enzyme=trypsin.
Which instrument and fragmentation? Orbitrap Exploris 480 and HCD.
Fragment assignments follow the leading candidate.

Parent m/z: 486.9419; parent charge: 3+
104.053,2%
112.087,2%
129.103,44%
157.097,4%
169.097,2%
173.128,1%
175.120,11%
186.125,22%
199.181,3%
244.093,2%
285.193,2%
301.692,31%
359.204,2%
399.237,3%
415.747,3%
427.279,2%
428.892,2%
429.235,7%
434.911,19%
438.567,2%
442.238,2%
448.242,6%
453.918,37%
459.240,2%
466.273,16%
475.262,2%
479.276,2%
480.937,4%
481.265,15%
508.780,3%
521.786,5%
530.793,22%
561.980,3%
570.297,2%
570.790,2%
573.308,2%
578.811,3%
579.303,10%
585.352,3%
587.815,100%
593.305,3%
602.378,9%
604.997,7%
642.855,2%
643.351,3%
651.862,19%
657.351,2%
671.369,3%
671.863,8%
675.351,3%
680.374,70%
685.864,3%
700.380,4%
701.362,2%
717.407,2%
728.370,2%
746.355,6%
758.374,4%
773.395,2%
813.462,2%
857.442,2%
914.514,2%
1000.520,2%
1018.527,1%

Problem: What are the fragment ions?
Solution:
- 175.120: y1 +R
- 602.378: y5
- 301.692: y5 2+
- 717.407: y6 +D
- 359.204: y6 2+
- 415.747: y7 2+ +L
- 466.273: y8 2+ +T
- 530.793: y9 2+ +E
- 587.815: y10 2+ +N
- 651.862: y11 2+ +K
- 434.911: y11 3+
- 680.374: y12 2+ +G
- 453.918: y12 3+
- 157.097: b2 +VG
- 285.193: b3 +K
- 399.237: b4 +N
- 857.442: b8
- 642.855: b12 2+
- 427.279: y3-NH3
- 585.352: y5-NH3
- 700.380: y6-NH3
- 813.462: y7-NH3
- 914.514: y8-NH3
- 521.786: y9-H2O 2+
- 578.811: y10-H2O 2+
- 579.303: y10-NH3 2+
- 643.351: y11-NH3 2+
- 671.369: y12-H2O 2+
- 671.863: y12-NH3 2+
- 129.103: a2
- 480.937: p-H2O 3+
- 481.265: p-NH3 3+
- 186.125: int(GK)
- 244.093: int(NE)
- 112.087: imm. R-NH3

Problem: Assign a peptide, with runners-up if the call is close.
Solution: VGKNETLDSALRR
Match probability: 0.99
Also possible: none found